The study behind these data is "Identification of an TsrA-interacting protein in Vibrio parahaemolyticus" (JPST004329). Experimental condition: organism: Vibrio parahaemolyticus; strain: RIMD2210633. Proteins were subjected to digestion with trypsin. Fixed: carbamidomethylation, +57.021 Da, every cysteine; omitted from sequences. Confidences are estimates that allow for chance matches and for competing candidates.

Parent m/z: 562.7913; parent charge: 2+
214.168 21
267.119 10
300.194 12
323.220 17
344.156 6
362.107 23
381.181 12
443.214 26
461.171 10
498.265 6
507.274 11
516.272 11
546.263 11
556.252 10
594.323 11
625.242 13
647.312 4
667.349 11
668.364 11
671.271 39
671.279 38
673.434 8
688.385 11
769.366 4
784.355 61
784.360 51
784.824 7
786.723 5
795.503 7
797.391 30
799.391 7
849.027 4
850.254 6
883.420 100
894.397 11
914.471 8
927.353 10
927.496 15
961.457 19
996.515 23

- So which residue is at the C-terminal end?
  Lysine, i.e. K.

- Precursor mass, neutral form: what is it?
  1123.568 Da. Working: subtract the proton mass 1.00728 from the m/z, then multiply by 2.

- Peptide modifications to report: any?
  Nope.

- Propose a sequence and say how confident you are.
  QIVIDDMYK
P(correct): 0.99

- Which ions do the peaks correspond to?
  556.252 [y4+] | 671.271 [y5+] | 784.355 [y6+] | 883.420 [y7+] | 996.515 [y8+] | 797.391 [b7-H2O+] | 443.214 [internal VIDD]

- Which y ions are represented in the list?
  y4, y5, y6, y7 and y8.

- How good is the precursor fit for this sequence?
  Since the calculated m/z is 562.7864, the error works out to +8.6 ppm.

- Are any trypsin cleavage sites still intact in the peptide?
  The peptide contains none.